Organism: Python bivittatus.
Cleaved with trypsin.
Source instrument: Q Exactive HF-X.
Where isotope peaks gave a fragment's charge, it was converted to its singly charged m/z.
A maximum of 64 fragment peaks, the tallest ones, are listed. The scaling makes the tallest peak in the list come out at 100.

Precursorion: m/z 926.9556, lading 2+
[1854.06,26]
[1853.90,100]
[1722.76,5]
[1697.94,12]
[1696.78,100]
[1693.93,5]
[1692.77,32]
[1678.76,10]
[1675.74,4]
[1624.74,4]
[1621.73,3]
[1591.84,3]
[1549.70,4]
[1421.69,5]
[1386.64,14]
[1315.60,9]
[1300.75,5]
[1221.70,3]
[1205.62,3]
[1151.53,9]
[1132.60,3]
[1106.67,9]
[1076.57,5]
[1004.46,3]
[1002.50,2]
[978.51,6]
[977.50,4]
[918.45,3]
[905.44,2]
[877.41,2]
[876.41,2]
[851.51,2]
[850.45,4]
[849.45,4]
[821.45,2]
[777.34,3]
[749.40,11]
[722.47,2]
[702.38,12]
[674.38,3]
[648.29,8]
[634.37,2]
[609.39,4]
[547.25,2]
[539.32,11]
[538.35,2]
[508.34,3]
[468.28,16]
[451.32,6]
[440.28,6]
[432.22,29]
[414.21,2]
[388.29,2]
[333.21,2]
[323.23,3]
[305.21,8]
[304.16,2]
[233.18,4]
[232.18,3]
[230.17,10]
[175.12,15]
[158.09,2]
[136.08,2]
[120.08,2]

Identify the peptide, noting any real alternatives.
(+304.21)-YAYFQVETDQER
How sure: almost certain

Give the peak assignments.
432.22 [y_3], 468.28 [b_1], 175.12 [y_1], 702.38 [b_3], 539.32 [b_2], 1151.53 [y_9], 648.29 [y_5], 305.21 [intact tag], 440.28 [a_1], 1076.57 [b_6], 1421.69 [b_9], 977.50 [b_5], 850.45 [b_4 iso1], 849.45 [b_4], 1004.46 [y_8], 918.45 [precursor-17^2], 1205.62 [b_7], 777.34 [y_6], 674.38 [a_3], 158.09 [y_1-17], 547.25 [y_4], 120.08 [imm(F)], 821.45 [a_4], 136.08 [imm(Y)], 414.21 [y_3-18], 876.41 [y_7], 304.16 [y_2]

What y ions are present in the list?
y1, y2, y3, y4, y5, y6, y7, y8 and y9.

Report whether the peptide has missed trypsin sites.
None.

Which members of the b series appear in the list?
b1, b2, b3, b4, b5, b6, b7 and b9.